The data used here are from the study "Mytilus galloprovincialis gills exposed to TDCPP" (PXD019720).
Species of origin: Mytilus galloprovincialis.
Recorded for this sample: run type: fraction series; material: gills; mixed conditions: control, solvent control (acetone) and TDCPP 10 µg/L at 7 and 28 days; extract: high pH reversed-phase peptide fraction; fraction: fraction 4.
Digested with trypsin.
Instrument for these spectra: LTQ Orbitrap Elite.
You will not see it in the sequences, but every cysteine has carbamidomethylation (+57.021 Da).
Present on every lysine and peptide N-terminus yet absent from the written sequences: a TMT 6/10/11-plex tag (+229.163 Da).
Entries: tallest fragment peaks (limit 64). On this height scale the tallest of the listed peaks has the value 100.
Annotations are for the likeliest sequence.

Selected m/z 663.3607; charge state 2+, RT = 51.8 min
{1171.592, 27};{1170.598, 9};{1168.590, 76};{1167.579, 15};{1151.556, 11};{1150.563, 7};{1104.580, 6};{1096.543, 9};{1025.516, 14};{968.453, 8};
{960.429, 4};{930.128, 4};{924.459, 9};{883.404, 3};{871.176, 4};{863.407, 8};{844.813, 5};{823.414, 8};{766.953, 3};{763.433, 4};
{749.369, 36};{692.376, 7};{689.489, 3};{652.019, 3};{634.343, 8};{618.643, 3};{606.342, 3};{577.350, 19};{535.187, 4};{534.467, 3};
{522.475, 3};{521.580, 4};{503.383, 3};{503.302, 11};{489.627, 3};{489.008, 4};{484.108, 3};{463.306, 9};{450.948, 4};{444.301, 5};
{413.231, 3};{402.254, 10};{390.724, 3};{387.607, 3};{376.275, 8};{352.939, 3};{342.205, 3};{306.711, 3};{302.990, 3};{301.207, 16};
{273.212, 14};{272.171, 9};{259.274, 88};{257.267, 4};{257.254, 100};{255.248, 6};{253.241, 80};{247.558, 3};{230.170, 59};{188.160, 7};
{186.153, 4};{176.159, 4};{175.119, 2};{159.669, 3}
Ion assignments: tag ion (230.170), b5 (749.369), y3 (577.350), b1 (301.207), a1 (273.212), y7 (1025.516), b3 (503.302), b2 (402.254), y2 (463.306), y6 (924.459), b6 (863.407), b4 (634.343), y5 (823.414), y1 (376.275), y4 (692.376)
Peptide call: ATTMDNSK (prob. 0.99)
Elemental formula: C49[13C]8H98N12[15N]2O19S; Monoisotopic mass: 1324.7062 Da; Intensity explained: 29%; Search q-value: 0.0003; Order not shown by the fragments: none